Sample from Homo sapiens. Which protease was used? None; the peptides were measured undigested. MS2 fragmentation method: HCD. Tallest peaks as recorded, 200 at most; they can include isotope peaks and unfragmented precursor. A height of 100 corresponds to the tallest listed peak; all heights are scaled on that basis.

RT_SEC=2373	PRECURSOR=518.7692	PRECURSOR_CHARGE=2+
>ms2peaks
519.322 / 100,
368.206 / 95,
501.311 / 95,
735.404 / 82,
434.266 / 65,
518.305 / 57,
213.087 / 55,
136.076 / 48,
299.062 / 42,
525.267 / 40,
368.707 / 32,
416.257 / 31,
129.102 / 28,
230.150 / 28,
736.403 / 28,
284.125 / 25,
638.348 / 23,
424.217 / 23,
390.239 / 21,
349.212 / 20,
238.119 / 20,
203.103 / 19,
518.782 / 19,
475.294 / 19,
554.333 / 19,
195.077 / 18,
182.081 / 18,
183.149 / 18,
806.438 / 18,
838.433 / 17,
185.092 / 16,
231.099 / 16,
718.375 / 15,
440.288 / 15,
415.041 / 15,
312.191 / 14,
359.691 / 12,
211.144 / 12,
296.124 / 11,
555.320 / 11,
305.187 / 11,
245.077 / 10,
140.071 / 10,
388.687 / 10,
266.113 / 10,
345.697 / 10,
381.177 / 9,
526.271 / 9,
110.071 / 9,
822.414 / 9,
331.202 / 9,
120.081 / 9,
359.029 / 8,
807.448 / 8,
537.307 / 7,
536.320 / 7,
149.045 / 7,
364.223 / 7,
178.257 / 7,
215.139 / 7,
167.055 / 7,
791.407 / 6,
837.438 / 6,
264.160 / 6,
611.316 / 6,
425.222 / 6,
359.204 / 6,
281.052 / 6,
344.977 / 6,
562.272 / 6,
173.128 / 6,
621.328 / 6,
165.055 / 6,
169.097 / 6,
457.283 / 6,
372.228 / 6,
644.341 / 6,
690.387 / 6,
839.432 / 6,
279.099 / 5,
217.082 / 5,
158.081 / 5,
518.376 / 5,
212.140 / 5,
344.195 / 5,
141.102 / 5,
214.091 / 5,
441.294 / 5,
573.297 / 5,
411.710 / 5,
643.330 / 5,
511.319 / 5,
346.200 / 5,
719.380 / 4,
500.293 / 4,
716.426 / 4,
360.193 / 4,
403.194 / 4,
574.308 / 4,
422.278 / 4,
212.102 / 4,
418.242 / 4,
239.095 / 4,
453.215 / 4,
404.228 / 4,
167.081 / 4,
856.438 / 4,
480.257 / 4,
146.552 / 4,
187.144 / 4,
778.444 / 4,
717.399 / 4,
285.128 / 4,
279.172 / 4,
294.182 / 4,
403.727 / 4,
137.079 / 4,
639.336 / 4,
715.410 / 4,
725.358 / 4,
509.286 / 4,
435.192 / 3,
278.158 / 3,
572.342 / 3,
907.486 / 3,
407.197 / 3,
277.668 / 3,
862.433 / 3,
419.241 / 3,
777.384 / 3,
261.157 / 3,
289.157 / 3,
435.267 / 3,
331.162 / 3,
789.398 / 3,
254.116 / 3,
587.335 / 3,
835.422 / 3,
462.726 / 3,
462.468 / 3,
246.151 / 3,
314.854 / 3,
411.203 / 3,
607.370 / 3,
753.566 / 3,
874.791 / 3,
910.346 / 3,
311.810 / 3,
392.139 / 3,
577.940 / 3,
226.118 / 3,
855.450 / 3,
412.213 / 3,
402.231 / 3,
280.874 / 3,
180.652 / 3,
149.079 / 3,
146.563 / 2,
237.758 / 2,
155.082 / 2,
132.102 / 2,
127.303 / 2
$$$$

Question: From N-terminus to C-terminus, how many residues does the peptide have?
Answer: Its length is 9 residues.

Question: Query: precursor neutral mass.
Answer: The value is 1035.524 Da, the product of (m/z − 1.00728) and 2.

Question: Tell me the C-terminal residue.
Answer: Y = tyrosine.

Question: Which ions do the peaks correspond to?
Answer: 182.081 y1, 296.124 y2, 424.217 y3, 525.267 y4, 638.348 y5, 735.404 y6, 368.206 y6^2+, 806.438 y7, 403.727 y7^2+, 907.486 y8, 231.099 b2, 855.450 b8, 279.099 y2-NH3, 407.197 y3-NH3, 621.328 y5-NH3, 717.399 y6-H2O, 718.375 y6-NH3, 359.204 y6-H2O^2+, 359.691 y6-NH3^2+, 213.087 b2-H2O, 284.125 b3-H2O, 381.177 b4-H2O, 837.438 b8-H2O, 838.433 b8-NH3, 203.103 a2, 294.182 int. PLT-H2O, 312.191 int. PLT, 344.195 int. TKN, 440.288 int. PLTK, 554.333 int. PLTKN, 136.076 immonium Y, 137.079 immonium Y iso1, 214.091 b2-H2O iso1, 285.128 b3-H2O iso1, 360.193 y6-NH3^2+ iso1, 368.707 y6^2+ iso1, 425.222 y3 iso1, 441.294 int. PLTK iso1, 526.271 y4 iso1, 719.380 y6-NH3 iso1, 736.403 y6 iso1, 807.448 y7 iso1, 839.432 b8-NH3 iso1

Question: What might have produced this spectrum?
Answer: {"ETAPLTKNY": "99%"}

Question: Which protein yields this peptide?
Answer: Rho guanine nucleotide exchange factor 6 (ARHGEF6, Q15052), residues 233 to 241.

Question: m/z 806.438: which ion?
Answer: m/z 806.438 is due to y7, that is, the last 7 residues (APLTKNY), charge 1+.